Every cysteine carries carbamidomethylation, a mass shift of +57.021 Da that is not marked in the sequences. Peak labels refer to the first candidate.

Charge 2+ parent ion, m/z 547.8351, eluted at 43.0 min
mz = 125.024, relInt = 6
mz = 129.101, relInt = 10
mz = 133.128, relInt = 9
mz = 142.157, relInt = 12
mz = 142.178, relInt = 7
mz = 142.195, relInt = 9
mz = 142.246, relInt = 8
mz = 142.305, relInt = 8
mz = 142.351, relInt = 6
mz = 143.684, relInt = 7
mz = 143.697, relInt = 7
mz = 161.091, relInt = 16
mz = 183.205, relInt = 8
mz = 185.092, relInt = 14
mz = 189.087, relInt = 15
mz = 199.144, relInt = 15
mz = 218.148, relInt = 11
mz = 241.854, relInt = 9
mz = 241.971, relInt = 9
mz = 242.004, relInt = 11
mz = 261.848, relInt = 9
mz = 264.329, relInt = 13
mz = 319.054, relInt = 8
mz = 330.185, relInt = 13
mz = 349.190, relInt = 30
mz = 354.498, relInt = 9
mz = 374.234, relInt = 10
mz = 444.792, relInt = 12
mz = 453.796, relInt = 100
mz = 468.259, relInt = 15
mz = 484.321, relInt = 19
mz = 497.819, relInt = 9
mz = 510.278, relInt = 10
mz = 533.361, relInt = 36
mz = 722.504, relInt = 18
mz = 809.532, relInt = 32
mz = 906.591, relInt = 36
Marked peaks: {"y1-H2O+": 133.13, "a2+": 161.09, "internal SP": 185.09, "b2+": 189.09, "b7++": 330.19, "internal PSGK(+4)": 374.23, "y9-H2O++": 444.79, "y9++": 453.80, "y5+": 533.36, "y7+": 722.50, "y8+": 809.53, "y9+": 906.59}
Putative peptide: TSPSGK(+4)PATLK(+4), confident
Chemical formula: C47H75[2H]8N13O16
Calculated mass: 1093.6583 Da
Error: -2.4 ppm
Explained intensity: 54%
Taxon: Homo sapiens
Observed mass: 1093.656 Da
Order taken from the database: T1-S2, G5-K6, A8-K11

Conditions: In terms of species, the sample is from Homo sapiens. The sample: strain: HEK293T; material: cells; extract: FLAG pull-down of PP7-tagged RNA. Proteolysis: trypsin. Instrument: Orbitrap Fusion; fragmentation: HCD.